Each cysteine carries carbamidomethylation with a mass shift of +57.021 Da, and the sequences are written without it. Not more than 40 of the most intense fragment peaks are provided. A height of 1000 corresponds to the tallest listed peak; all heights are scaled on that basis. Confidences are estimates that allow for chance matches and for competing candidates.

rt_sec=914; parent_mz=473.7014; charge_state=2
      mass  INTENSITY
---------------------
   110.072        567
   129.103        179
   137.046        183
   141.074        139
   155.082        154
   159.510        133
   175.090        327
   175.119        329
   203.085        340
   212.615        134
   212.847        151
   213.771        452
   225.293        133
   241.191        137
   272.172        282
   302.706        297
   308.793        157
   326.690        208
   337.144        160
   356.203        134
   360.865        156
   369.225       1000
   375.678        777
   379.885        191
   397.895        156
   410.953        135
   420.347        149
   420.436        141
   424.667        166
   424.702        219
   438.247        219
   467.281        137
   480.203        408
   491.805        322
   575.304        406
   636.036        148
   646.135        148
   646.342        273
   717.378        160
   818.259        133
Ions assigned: 110.072 (immonium H), 175.090 (a2), 175.119 (y1), 203.085 (b2), 272.172 (y2), 337.144 (y5++), 369.225 (y3), 438.247 (y4-H3PO4), 480.203 (b5-H3PO4), 575.304 (y5-H3PO4), 646.342 (y6-H3PO4), 717.378 (y7-H3PO4)
Peptide candidates:
1. MAAHS[+79.9663]PPR (prob. 0.99)
Modified residues: phosphorylation on S5; Formula: C36H60N13O13PS; Calculated monoisotopic mass: 945.3892 Da; Mass error: -1.0 ppm; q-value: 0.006; Source protein: Protein tweety homolog 2 (TTYH2, Q9BSA4); Order not shown by the fragments: M1-A2, H4-S5

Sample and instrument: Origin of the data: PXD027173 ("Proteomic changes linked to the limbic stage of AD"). The sample was taken from Homo sapiens. Conditions of this sample: material: brain tissue, CA1 field of hippocampus; clinical group: Alzheimer's disease (Braak stage III-IV); extract: Fe(III)-IMAC phosphopeptide enrichment. Proteins were subjected to digestion with trypsin. Run on Q Exactive HF, fragmented with HCD.